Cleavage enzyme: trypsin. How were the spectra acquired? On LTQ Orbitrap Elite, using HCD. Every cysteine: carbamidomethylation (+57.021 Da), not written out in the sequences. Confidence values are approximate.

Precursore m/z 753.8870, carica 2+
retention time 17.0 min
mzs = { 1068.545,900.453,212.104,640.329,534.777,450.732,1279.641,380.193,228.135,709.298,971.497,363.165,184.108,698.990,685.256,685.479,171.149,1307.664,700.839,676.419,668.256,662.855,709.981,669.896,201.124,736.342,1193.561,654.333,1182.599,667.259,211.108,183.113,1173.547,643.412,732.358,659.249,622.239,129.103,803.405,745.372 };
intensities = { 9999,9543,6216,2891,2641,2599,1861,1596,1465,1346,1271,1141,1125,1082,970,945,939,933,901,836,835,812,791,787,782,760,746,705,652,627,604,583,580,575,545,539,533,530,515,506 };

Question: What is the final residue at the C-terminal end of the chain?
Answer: Arginine [R].

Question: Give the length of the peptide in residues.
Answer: It has 15 residues.

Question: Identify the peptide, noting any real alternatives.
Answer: LNPNPAPAANSSTPR
Conf.: 0.99

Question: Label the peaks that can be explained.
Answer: internal-NP-CO (184.108) | b2-NH3 (211.108) | internal-NP (212.104) | b2 (228.135) | internal-PNPA (380.193) | y9++ (450.732) | y11++ (534.777) | y13++ (640.329) | y7 (732.358) | p-NH3++ (745.372) | y8 (803.405) | y9 (900.453) | y10 (971.497) | y11 (1068.545) | y12 (1182.599) | y13 (1279.641)

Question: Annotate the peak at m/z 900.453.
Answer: m/z: 900.453 | Ion: y9 | Description: the last 9 residues (PAANSSTPR), charge 1+

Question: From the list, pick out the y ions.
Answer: y7, y8, y9, y10, y11, y12 and y13.